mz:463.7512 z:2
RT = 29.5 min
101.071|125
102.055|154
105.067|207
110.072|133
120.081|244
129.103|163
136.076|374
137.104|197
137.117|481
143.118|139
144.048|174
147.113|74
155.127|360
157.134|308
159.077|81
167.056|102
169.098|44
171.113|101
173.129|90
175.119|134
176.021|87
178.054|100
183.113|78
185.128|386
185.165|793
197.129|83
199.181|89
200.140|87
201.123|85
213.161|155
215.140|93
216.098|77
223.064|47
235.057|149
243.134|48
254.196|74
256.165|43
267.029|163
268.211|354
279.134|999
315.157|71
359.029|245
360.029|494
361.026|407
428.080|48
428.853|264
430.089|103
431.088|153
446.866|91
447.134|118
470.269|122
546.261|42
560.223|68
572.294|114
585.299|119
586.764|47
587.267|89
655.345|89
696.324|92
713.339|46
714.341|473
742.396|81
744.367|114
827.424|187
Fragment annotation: y1 +K[Label:13C(6)15N(2)] at 155.13 | y2 +L at 268.21 | y4 +SD at 470.27 | y5 +D at 585.30 | y6 +E at 714.34 | y7 +L at 827.42 | b2 +VL at 213.16 | y1-18 at 137.12 | y6-18 at 696.32 | a2 at 185.17 | int EDSD at 447.13 | E immonium at 102.06
Shortlist:
1) VLEDSDLK[Label:13C(6)15N(2)] 99%
PTMs: a heavy SILAC label on K8
Formula: C33[13C]6H67N7[15N]2O16
Matched intensity: 30%
Backbone bonds with an ion: 6 of 7
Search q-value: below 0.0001
Protein match: Endoplasmic reticulum chaperone BiP (HSPA5, P11021)
Location: 345-352
Neutral mass: 925.488 Da
Residues the ladder does not order: S5-D6

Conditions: Recorded for this sample: organism: Homo sapiens; hepatitis C virus; strain: Huh7.5; material: cell lysate streptavidin pull-down; extract: biotinylated proteins, streptavidin enrichment, in-gel trypsin digest. Proteins were subjected to digestion with trypsin. Recorded with HCD fragmentation (instrument: Q Exactive).